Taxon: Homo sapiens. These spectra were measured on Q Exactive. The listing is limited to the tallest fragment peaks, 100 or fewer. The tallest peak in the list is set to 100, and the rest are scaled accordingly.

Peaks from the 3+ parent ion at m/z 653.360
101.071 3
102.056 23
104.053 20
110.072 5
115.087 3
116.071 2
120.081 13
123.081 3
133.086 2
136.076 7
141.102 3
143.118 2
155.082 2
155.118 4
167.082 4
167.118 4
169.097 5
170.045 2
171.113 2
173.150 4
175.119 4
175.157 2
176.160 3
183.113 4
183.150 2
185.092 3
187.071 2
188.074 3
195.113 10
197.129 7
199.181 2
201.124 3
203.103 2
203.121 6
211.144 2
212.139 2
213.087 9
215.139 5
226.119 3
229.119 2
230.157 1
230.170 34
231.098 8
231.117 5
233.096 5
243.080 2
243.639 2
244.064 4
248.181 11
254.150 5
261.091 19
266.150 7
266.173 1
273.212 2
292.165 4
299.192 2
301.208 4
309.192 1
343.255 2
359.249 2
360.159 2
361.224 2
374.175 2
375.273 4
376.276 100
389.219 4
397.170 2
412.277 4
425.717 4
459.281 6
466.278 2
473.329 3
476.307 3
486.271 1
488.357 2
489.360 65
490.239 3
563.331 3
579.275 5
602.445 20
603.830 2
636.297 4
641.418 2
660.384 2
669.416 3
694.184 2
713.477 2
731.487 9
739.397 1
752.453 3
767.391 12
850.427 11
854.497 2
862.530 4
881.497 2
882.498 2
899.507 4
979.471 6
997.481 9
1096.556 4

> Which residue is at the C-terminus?
Lysine, i.e. K.

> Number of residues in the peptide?
It has 13 residues.

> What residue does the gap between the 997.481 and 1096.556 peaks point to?
The residue mass of valine (V) is 99.068, which matches the gap of 99.075.

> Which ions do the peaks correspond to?
  102.056 immonium E
  104.053 immonium M
  143.118 GL-CO internal
  171.113 GL internal
  183.113 LS-H2O internal
  197.129 LT-H2O internal
  201.124 LS internal
  203.103 TE-CO internal
  203.121 VM-CO internal
  213.087 TE-H2O internal
  215.139 LT internal
  229.119 EV internal
  230.170 intact tag
  231.098 TE internal
  231.117 VM internal
  233.096 ME-CO internal
  243.080 ME-H2O internal
  261.091 ME internal
  359.249 y1-NH3
  360.159 EVM internal
  374.175 MEI internal
  376.276 y1
  397.170 b1
  412.277 b2-H3PO4
  489.360 y2
  579.275 b3-H2O
  602.445 y3
  636.297 b4-H2O
  669.416 b5-H3PO4
  713.477 y4-H2O
  731.487 y4
  739.397 a5
  767.391 b5
  850.427 b6-H2O
  862.530 y5
  899.507 b7-H3PO4
  979.471 b7-H2O
  997.481 b7
  1096.556 b8

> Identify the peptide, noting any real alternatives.
(tmt)-S(ph)LSGLTEVMEILK(tmt)
Confidence in the match: probable, 95%